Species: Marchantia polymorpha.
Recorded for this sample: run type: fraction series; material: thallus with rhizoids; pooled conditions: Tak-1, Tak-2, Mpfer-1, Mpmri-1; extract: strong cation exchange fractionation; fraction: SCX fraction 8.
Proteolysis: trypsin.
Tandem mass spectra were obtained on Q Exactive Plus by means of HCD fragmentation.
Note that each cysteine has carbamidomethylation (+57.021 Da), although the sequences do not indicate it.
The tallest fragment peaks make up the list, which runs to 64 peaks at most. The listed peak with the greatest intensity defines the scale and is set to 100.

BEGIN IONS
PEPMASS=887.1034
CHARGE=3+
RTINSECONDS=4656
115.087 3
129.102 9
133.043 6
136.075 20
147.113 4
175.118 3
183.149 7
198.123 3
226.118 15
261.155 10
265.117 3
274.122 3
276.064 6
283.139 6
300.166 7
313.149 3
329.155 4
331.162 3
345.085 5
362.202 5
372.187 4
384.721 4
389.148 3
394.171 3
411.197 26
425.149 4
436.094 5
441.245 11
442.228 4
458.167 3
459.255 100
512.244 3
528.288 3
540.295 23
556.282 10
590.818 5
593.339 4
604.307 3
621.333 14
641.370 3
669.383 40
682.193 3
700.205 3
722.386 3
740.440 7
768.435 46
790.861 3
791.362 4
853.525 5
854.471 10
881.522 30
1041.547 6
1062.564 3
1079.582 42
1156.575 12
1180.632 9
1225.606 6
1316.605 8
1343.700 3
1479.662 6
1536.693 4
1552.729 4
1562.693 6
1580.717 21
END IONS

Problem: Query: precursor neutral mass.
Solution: 2658.288 Da, calculated as (m/z − 1.00728) × 3.

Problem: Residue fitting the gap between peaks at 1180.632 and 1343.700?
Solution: Gap 163.068: tyrosine (Y), residue mass 163.063.

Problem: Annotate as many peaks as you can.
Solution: 147.113 [y1], 261.155 [y2], 362.202 [y3], 459.255 [y4], 854.471 [y8], 1079.582 [y10], 540.295 [y10(2+)], 1180.632 [y11], 590.818 [y11(2+)], 1343.700 [y12], 329.155 [b3], 556.282 [b5], 768.435 [b7], 384.721 [b7(2+)], 881.522 [b8], 1041.547 [b9], 1156.575 [b10], 1316.605 [b11], 1479.662 [b12], 1580.717 [b13], 790.861 [b13(2+)], 129.102 [y1-H2O], 441.245 [y4-H2O], 442.228 [y4-NH3], 1062.564 [y10-NH3], 1562.693 [b13-H2O], 528.288 [a5], 740.440 [a7], 853.525 [a8], 1552.729 [a13], 198.123 [internal PQ-CO], 226.118 [internal PQ], 265.117 [internal YT], 274.122 [internal IC], 276.064 [internal CD], 283.139 [internal PQG], 313.149 [internal PTN], 389.148 [internal ICD], 411.197 [internal PQGQ], 425.149 [internal CYT], 436.094 [internal CDC], 621.333 [internal PQGQPI], 133.043 [imm C(cam)], 136.075 [imm Y], 791.362 [b13(2+) 13C]

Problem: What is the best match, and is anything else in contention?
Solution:
* RGDNILVICDCYTPQGQPIPTNK (very strong, 99%)

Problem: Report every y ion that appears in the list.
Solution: y1, y2, y3, y4, y8, y10, y11 and y12.

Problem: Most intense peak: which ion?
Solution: That peak, m/z 459.255, is y4: the last 4 residues (PTNK), charge 1+.